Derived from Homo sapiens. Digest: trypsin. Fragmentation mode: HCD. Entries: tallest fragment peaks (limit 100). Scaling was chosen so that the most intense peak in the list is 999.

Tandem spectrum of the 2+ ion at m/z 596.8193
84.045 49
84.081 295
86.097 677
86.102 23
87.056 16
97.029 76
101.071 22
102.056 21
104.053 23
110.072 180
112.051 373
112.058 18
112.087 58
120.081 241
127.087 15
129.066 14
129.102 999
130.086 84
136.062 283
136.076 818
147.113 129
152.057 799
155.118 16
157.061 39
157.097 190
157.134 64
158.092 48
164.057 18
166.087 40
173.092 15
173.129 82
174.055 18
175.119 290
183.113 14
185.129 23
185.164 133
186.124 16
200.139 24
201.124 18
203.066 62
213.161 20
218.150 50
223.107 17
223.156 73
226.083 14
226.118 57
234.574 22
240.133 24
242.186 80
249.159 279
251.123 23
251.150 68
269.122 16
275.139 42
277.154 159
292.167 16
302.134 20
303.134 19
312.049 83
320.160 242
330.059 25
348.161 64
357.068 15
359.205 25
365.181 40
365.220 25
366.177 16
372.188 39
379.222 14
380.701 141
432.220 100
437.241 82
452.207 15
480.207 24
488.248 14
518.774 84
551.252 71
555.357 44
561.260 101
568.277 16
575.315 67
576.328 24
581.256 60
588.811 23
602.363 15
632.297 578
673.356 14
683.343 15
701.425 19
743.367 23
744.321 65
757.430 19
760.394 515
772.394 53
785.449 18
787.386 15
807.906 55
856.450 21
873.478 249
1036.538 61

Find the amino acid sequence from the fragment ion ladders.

Precursor at m/z 596.8193 and 2+, hence neutral mass 1191.624 Da.

y-ion ladder, read starting at the C-terminus, from H2O plus a proton (19.018):
y1 175.119: +156.101 = R
y3 432.220: +257.101 = a gap that could be A + W, or C(+57.02) + P, or E + Q
y4 561.260: +129.040 = E
y5 632.297: +71.037 = A
y6 760.394: +128.097 = K
y7 873.478: +113.084 = L/I
y8 1036.538: +163.060 = Y
What remains between the final y ion and the whole peptide (MH+)? 156.09 = a gap that could be R, or G + V

The b ladder begins at 1.007 (a proton) and is read from the N-terminus:
b 157.097: +156.090 = a gap that could be R, or G + V
b 320.160: +163.063 = Y

Partial sequence: (156.090 Da)YLKAE(257.101 Da)R. Mass does not tell L from I, so L stands for either.

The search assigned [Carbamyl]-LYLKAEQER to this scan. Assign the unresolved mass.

[Carbamyl]-L accounts for the 156.090 gap (calc. 156.090).
QE accounts for the 257.101 gap (calc. 257.101).
Whole peptide: calculated 1191.625 Da, measured 1191.624.

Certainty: secure
Fragment matches: y1 (175.12) | y3 (432.22) | y4 (561.26) | y5 (632.30) | y6 (760.39) | y6^2 (380.70) | y7 (873.48) | y7^2 (437.24) | y8 (1036.54) | y8^2 (518.77) | b1 (157.10) | b2 (320.16) | y1-NH3 (158.09) | y6-NH3 (743.37) | y6-NH3^2 (372.19) | y7-NH3 (856.45) | a1 (129.10) | a2 (292.17) | int. KA (200.14) | int. LK (242.19) | int. YL-CO (249.16) | int. YL (277.15) | imm E-H2O (84.05) | imm K-NH3 (84.08) | imm L/I (86.10) | imm Q (101.07) | imm E (102.06) | imm R-NH3 (112.09) | imm Y (136.08)